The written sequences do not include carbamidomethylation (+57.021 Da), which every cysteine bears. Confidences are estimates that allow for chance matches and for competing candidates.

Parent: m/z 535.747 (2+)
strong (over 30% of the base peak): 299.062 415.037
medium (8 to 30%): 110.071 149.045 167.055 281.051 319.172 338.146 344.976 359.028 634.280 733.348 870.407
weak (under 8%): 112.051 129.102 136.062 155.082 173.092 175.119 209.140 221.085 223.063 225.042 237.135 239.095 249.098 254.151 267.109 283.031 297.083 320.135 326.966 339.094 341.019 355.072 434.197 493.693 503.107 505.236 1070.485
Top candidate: AEHVEADSGR, 0.99
Chemical formula: C42H67N15O18; Residues the ladder does not order: A1-E2, S8-G9
Peaks accounted for: 110.071 is Imm-H, 173.092 is a2, 175.119 is y1, 319.172 is y3, 320.135 is b3-H2O, 338.146 is b3, 434.197 is y4, 505.236 is y5, 634.280 is y6, 733.348 is y7, 870.407 is y8, 1070.485 is parent

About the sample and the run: The specimen is from Homo sapiens. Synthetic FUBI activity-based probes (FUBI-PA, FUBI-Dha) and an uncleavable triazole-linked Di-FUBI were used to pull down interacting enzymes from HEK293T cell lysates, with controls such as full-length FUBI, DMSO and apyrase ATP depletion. Experimental condition: strain: HEK293T; material: cell lysate pulldown; extract: neutravidin affinity pulldown. For digestion, trypsin was used. MS used: Orbitrap Exploris 480. Peaks come from MaxQuant's processed lists, in which most multiply charged fragments are given as 1+.